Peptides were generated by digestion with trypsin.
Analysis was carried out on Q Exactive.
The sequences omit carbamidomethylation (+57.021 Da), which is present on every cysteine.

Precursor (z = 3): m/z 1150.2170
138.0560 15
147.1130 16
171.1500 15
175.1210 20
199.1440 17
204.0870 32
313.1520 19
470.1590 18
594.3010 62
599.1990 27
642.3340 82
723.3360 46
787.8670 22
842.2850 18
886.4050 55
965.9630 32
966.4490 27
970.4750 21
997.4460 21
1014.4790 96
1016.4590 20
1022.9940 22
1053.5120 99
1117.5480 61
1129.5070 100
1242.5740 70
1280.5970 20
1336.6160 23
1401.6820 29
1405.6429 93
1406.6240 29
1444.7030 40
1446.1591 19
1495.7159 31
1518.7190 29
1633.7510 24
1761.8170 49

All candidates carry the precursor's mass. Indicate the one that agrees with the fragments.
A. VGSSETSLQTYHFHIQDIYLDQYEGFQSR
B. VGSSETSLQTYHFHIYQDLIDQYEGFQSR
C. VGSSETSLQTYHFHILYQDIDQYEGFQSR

VGSSETSLQTYHFHIQDIYLDQYEGFQSR, option A. The counts of b and y ions that match are 15 for A, 11 for B and 11 for C.

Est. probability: 0.99
Assignments:
  175.1210 y1
  594.3010 y5
  723.3360 y6
  886.4050 y7
  1014.4790 y8
  1129.5070 y9
  1242.5740 y10
  1405.6429 y11
  1518.7190 y12
  1633.7510 y13
  1761.8170 y14
  1280.5970 y20++
  1444.7030 y23++
  787.8670 b14++
  965.9630 b17++
  997.4460 y8-NH3
  313.1520 b4-H2O